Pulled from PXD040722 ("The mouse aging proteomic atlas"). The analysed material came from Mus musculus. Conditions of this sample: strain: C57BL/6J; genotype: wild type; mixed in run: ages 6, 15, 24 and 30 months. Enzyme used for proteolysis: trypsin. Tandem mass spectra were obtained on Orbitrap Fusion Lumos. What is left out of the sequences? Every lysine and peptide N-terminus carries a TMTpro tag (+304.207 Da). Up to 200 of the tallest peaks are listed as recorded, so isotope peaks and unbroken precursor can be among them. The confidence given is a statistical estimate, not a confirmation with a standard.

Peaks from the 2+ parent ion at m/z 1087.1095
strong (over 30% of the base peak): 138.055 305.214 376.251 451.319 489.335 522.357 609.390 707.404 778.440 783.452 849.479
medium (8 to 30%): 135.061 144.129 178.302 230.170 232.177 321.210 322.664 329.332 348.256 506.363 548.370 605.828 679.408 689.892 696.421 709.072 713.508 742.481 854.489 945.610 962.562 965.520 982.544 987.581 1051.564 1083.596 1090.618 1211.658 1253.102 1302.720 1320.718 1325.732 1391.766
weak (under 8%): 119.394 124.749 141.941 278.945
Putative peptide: AIW(+31.99)AALQTQASSSAK (good)
PTMs: dioxidation on W3; Bonds covered: 14 of 14; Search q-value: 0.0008; Protein: UDP-glucose:glycoprotein glucosyltransferase 1 (Uggt1, Q6P5E4); Protein's organism: Mus musculus; Measured neutral mass: 2172.204 Da; Order taken from the database: none
Annotation: 376.251: b1 | 451.319: y1 | 849.479: b5 | 778.440: b4 | 707.404: b3 | 305.214: cleaved tag | 489.335: b2 | 609.390: y3 | 522.357: y2 | 783.452: y5 | 962.562: b6 | 854.489: y6 | 1090.618: b7 | 1083.596: y8 | 982.544: y7 | 348.256: a1 | 696.421: y4 | 1211.658: y9 | 679.408: a3 | 965.520: y7-NH3